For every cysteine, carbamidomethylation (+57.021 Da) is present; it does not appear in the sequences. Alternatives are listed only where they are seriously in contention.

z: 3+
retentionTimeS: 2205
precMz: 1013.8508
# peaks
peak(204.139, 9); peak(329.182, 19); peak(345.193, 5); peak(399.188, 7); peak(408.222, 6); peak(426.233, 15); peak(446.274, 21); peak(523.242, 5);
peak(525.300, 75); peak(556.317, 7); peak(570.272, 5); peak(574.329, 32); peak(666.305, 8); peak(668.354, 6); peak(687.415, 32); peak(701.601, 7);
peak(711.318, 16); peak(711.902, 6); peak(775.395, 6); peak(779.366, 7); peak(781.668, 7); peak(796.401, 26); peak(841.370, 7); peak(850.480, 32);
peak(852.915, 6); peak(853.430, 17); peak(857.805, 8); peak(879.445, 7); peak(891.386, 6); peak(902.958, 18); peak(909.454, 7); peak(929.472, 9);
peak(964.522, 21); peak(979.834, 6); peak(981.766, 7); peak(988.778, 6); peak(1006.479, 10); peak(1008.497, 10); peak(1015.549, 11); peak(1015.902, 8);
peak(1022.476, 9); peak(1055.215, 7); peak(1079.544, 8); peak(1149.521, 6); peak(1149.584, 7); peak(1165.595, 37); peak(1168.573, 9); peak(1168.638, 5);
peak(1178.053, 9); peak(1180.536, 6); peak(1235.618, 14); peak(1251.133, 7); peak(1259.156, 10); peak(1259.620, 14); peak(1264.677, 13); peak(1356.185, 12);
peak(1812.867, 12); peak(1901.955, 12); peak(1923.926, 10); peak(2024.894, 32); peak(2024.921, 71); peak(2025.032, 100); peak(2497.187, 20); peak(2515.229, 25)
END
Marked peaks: -
Putative IDs: unknown
Observed mass: 3038.531 Da

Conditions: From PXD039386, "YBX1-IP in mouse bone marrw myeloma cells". The sample comes from Mus musculus. Recorded for this sample: material: bone marrow myeloma cells; treatment: immunoprecipitation with anti-YBX1 antibody; extract: YBX1 immunoprecipitate, in-gel trypsin digest. Cleavage enzyme: trypsin. MS2 spectra: CID, acquired on Q Exactive HF.